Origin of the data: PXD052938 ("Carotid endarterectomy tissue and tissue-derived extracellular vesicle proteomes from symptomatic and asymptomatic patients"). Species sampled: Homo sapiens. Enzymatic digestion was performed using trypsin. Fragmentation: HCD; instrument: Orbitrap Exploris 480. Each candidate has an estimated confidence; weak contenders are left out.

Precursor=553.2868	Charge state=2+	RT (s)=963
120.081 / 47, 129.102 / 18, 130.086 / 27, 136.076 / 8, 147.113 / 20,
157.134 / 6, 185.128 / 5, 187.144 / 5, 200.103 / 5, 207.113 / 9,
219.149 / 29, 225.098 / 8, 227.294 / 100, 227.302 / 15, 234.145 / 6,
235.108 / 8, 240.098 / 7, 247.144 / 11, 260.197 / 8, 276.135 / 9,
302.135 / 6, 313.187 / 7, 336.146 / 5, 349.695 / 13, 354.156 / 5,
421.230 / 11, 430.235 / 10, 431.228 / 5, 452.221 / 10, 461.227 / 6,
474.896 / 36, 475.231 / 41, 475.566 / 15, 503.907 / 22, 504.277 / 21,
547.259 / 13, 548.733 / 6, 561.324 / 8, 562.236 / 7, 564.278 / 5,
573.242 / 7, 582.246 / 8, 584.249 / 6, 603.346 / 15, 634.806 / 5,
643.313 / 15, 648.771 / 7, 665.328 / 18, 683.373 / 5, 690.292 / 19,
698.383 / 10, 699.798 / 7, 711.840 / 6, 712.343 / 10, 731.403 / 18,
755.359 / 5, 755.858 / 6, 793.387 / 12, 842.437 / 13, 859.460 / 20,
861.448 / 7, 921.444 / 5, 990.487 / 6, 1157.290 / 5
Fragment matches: y5 (665.328), y6 (793.387), y7 (921.444), y7++ (461.227), b2 (185.128), b3 (313.187), y7-H2O++ (452.221), a2 (157.134)
Assignment: LAQQLTM[Oxidation]ER, probability 90%
PTMs: oxidation on M7
Theoretical neutral mass: 1104.5597 Da
Error: -0.6 ppm
Matched intensity: 8%
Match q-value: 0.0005
Protein's organism: Homo sapiens
Observed mass: 1104.559 Da
Residues the ladder does not order: L1-A2, L5-R9